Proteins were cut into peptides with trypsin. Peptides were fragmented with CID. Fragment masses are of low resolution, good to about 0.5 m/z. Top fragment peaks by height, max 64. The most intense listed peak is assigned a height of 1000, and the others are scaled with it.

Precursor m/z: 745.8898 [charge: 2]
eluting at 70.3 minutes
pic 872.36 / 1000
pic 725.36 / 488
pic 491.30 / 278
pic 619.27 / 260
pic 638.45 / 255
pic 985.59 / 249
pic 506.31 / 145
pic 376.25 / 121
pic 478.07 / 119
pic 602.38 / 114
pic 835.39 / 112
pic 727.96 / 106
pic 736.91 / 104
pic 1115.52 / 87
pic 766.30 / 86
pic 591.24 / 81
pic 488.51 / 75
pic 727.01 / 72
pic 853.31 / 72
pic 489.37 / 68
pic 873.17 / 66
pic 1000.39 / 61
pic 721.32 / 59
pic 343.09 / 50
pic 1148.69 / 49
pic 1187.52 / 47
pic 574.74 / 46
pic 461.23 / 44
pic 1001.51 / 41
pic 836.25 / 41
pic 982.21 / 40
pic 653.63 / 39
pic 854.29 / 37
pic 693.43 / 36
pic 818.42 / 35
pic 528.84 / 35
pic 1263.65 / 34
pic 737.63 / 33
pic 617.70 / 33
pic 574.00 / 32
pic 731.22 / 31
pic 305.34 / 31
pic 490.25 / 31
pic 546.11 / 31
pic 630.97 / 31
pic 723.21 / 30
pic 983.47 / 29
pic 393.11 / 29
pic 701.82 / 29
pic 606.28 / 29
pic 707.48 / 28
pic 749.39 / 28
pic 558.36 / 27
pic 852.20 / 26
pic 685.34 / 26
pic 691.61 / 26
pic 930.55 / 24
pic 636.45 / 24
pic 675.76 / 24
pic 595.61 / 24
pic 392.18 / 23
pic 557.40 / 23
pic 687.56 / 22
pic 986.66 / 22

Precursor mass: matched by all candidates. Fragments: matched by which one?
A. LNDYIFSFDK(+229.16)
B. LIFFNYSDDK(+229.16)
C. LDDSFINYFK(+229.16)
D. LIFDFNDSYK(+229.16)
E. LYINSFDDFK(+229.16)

Option A, LNDYIFSFDK(+229.16).

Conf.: very high
What each peak is:
343.09 → b3
376.25 → y1
478.07 → a4
491.30 → y2
506.31 → b4
591.24 → a5
602.38 → b5-NH3
619.27 → b5
638.45 → y3
725.36 → y4
736.91 → p-H2O++
749.39 → b6-NH3
766.30 → b6
835.39 → b7-H2O
853.31 → b7
872.36 → y5
873.17 → y5 isotope
983.47 → b8-NH3
985.59 → y6
986.66 → y6 isotope
1000.39 → b8
1001.51 → b8 isotope
1115.52 → b9
1148.69 → y7
1263.65 → y8